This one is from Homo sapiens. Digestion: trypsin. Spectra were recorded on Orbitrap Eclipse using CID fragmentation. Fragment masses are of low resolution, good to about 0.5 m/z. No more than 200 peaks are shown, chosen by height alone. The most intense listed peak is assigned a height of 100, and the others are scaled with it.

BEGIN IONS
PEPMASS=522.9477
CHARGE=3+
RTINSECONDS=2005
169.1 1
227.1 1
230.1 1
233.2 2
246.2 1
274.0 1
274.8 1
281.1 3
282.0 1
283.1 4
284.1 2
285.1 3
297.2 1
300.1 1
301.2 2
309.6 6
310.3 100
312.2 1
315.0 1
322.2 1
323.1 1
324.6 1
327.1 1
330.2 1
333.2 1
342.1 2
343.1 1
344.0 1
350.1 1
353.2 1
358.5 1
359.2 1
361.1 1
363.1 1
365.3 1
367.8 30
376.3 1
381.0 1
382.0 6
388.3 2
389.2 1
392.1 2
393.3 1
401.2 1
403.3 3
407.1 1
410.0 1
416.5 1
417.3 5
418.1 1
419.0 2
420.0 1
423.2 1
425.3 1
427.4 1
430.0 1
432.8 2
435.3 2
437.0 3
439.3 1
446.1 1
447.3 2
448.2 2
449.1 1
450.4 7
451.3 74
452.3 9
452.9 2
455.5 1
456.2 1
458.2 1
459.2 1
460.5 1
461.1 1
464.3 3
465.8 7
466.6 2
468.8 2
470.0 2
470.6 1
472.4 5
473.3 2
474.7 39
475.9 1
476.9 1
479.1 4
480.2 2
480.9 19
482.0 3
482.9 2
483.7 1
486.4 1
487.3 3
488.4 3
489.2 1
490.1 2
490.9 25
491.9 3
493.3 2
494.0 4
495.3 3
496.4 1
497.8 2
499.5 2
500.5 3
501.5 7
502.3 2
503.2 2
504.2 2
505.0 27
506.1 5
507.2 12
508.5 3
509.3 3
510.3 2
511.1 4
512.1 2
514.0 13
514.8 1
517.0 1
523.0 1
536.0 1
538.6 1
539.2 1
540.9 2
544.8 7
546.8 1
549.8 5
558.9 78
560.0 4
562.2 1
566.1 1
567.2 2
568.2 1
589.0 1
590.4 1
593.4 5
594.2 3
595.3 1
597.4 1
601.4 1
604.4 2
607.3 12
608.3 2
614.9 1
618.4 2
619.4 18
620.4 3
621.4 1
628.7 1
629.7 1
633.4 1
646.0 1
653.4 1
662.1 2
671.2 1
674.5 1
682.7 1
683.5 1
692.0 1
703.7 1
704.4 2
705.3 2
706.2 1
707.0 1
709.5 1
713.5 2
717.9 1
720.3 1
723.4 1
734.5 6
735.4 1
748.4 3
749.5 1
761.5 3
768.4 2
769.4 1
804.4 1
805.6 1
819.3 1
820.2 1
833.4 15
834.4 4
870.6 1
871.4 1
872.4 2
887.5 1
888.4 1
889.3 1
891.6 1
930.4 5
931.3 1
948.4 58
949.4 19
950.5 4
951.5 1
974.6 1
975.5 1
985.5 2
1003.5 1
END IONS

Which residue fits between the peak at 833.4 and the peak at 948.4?
The distance between the peaks is 115.0, which fits the residue mass of aspartate (D), 115.0.

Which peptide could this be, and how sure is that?
LMHPQPEDPAK(tmtpro)
ID confidence: near certain, 99%
Alternative assignments: none

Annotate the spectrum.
[(451.3, "y1"), (619.4, "y3"), (310.3, "y3(2+)"), (734.5, "y4"), (367.8, "y4(2+)"), (480.9, "y6(2+)"), (544.8, "y7(2+)"), (593.4, "y8(2+)"), (607.3, "b5"), (704.4, "b6"), (833.4, "b7"), (417.3, "b7(2+)"), (948.4, "b8"), (474.7, "b8(2+)"), (558.9, "b10(2+)"), (930.4, "b8-H2O"), (452.3, "y1 isotope"), (608.3, "b5 isotope"), (620.4, "y3 isotope"), (735.4, "y4 isotope"), (834.4, "b7 isotope"), (931.3, "b8-H2O isotope"), (949.4, "b8 isotope")]

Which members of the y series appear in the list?
y1, y3, y4, y6, y7 and y8.

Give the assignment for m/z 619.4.
The peak at m/z 619.4 is y3: the last 3 residues (PAK), charge 1+.